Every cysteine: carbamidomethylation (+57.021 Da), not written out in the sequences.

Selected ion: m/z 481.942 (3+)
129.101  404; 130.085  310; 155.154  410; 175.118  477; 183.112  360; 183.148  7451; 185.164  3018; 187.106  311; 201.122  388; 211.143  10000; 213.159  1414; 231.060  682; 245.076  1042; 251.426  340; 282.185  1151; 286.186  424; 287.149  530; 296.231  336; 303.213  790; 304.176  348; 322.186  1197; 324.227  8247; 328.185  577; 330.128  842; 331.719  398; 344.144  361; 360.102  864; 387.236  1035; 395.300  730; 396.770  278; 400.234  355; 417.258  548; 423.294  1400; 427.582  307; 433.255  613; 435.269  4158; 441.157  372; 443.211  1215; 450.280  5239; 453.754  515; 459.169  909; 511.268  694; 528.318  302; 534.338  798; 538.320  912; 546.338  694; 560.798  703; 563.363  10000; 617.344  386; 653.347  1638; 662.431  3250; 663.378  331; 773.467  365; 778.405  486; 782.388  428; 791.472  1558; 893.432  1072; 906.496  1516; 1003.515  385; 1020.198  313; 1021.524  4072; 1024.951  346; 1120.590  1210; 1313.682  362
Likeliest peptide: (+26.02)-IALVDDEVLFRK
Chance of being right: 0.90
Next best: -
Monoisotopic mass: 1442.8133 Da
Cleavages seen: 9 of 11
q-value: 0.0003
Source protein: Two component transcriptional regulator, LuxR family (Fjoh_0036, A5FNZ8)
Location: 7-18
Observed mass: 1442.804 Da
Order taken from the database: I1-A2, R11-K12
Assignments:
y2	303.21
y3	450.28
y4	563.36
y4 2+	282.19
y5	662.43
y5 2+	331.72
y6	791.47
y7	906.50
y7 2+	453.75
y8	1021.52
y8 2+	511.27
y9	1120.59
y9 2+	560.80
y10 2+	617.34
b2	211.14
b3	324.23
b4	423.29
b5	538.32
b6	653.35
b7	782.39
y1-H2O	129.10
y1-NH3	130.09
y2-NH3	286.19
y3-NH3	433.26
y4-NH3	546.34
y6-H2O	773.47
y6-H2O 2+	387.24
y8-H2O	1003.52
a2	183.15
a3	296.23
a4	395.30
internal LV-CO	185.16
internal LV	213.16
internal DD	231.06
internal DE	245.08
internal FR	304.18
internal LVD	328.19
internal VDD	330.13
internal DEV	344.14
internal DDE	360.10
internal LFR	417.26
internal LVDD	443.21
internal VDDE	459.17

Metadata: Biological source: Flavobacterium johnsoniae UW101. The enzyme used for digestion was trypsin. Measured on Orbitrap Fusion Lumos.